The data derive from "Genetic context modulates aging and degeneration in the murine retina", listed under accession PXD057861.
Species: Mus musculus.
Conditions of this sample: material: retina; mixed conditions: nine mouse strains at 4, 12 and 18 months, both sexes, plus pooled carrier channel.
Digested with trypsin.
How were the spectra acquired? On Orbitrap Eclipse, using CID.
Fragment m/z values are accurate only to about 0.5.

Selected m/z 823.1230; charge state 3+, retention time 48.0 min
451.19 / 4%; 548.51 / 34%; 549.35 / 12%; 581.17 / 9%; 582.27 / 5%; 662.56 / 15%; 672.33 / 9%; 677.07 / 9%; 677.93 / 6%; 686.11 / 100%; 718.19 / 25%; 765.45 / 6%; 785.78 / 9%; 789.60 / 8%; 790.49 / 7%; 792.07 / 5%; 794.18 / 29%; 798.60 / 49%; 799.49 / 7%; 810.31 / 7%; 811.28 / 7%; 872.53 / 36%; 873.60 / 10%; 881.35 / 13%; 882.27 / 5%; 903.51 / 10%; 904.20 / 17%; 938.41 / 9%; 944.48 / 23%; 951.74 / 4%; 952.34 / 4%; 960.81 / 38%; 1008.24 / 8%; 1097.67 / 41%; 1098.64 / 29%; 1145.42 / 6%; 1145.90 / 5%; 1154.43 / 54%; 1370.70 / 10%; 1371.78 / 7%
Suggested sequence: (ac)-ASDHQTQAGK(tmtpro)PQPLNPK(tmtpro), probability 0.99
Modifications: acetylation on the N-terminus, a TMTpro tag on K10 and a TMTpro tag on K17
Matched intensity: 81%
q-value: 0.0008
Protein match: Beta-crystallin B2 (Crybb2, P62696)
Residues: 2-18
Precursor neutral mass: 2466.347 Da
Assigned peaks: y1 (451.19) | y2 (548.51) | y2 isotope (549.35) | b5 (581.17) | y3 (662.56) | b10-H2O(2+) (677.07) | b10(2+) (686.11) | y14(3+) (718.19) | y8(2+) (765.45) | y16(3+) or y9-NH3(2+) (785.78) | b12-H2O(2+) (789.60) | y9(2+) (794.18) | b12(2+) (798.60) | b7 (810.31) | y5 (872.53) | y5 isotope (873.60) | b8 (881.35) | b8 isotope (882.27) | b14(2+) (903.51) | b9 (938.41) | y12(2+) (944.48) | b15-H2O(2+) (951.74) | b15(2+) (960.81) | y13(2+) (1008.24) | y7 (1097.67) | y7 isotope (1098.64) | b10 (1370.70) | b10 isotope (1371.78)